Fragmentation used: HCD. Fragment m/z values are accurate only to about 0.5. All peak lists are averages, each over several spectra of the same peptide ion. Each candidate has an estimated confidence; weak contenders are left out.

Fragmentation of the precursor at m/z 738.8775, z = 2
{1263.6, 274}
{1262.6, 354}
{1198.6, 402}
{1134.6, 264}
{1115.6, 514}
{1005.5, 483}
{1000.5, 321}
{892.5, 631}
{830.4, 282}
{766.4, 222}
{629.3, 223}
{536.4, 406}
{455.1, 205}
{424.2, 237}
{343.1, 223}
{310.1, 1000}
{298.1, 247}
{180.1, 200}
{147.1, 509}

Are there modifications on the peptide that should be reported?
Yes, the peptide has oxidation on M3 and oxidation on M7.

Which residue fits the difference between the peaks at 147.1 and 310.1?
The observed gap, 163.0, agrees with the residue mass of tyrosine (Y), 163.1.

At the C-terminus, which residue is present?
Lysine, K.

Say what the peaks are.
147.1  y1
310.1  y2
536.4  y4
830.4  y6
1000.5  y8
1115.6  y9
1262.6  y10
629.3  b6-H2O
1263.6  y10 13C

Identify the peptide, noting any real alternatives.
TLM(+15.99)DGLM(+15.99)FLIYK 99%